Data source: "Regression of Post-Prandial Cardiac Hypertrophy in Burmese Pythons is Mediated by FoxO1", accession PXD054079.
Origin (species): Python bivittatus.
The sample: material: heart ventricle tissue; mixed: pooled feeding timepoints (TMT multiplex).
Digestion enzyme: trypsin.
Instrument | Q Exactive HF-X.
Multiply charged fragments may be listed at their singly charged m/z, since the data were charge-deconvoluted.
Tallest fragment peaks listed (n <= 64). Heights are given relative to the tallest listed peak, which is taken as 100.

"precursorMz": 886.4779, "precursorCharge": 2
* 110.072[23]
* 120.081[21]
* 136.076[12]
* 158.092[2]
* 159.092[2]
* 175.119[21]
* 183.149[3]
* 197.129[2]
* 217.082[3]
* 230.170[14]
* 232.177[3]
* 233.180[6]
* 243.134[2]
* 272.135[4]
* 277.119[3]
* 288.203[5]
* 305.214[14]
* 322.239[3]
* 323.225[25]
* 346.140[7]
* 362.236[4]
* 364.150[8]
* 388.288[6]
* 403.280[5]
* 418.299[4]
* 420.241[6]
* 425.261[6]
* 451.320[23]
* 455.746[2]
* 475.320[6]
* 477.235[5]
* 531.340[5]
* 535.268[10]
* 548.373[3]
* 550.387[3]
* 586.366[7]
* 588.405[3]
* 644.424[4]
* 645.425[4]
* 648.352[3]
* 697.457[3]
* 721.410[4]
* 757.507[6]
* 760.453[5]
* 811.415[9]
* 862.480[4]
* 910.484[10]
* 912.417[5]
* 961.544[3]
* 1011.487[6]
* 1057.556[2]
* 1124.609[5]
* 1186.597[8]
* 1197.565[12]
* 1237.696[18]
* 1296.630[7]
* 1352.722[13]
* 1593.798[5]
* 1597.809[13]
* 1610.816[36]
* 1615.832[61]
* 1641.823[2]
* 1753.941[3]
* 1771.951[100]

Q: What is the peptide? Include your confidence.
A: {"[TMTpro]-DDIYVFEIAINR": "almost certain"}

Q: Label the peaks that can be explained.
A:
- 120.08: F immonium
- 136.08: Y immonium
- 158.09: y(1)-NH3
- 175.12: y(1)
- 272.14: y(2)-NH3
- 305.21: cleaved tag
- 420.24: b(1)
- 535.27: b(2)
- 586.37: y(5)
- 648.35: b(3)
- 811.42: b(4)
- 862.48: y(7)
- 910.48: b(5)
- 961.54: y(8)
- 1057.56: b(6)
- 1124.61: y(9)
- 1186.60: b(7)
- 1237.70: y(10)
- 1352.72: y(11)
- 1771.95: p

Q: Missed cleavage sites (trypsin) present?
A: Zero missed sites.

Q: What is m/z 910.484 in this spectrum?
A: m/z 910.484 is assigned as b(5), that is, the first 5 residues (DDIYV), charge 1+.